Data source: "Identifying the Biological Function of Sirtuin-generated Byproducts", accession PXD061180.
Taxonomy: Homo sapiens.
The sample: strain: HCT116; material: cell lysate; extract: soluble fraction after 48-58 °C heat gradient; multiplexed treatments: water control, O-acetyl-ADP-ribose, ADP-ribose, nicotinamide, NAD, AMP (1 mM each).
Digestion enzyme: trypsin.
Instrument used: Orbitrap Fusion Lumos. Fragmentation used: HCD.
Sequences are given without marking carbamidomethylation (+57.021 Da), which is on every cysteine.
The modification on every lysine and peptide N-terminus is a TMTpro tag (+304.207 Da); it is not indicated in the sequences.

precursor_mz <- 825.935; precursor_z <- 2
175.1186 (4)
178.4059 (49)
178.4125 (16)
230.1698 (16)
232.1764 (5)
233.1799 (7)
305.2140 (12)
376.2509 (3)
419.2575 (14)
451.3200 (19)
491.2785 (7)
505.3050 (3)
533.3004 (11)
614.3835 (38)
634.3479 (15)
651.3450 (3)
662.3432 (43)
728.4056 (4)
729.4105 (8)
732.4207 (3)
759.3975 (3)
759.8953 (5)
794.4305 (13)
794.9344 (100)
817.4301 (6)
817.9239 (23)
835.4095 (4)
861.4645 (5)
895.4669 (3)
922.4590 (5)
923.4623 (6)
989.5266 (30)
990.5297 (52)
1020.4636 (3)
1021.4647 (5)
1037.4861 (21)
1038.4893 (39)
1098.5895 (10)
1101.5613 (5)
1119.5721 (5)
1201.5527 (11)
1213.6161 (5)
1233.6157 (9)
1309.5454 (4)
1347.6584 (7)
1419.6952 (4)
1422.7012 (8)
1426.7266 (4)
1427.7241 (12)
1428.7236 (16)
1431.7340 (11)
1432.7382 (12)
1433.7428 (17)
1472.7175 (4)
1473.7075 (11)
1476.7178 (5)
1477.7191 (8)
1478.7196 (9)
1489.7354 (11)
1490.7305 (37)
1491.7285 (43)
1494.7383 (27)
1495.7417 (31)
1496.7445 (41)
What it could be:
  NNEPYDYK - high, 99%
Theoretical neutral mass: 1649.8546 Da
Protein match: Kynurenine--oxoglutarate transaminase 3 (KYAT3, Q6YP21)
Species: Homo sapiens
Precursor neutral mass: 1649.855 Da
Peak identities: 662.3432 (b3), 614.3835 (y2), 989.5266 (y5), 1037.4861 (b6), 451.3200 (y1), 634.3479 (a3), 419.2575 (b1), 305.2140 (tag ion), 533.3004 (b2), 729.4105 (y3), 922.4590 (b5), 1020.4636 (b6-NH3), 505.3050 (a2), 759.3975 (b4)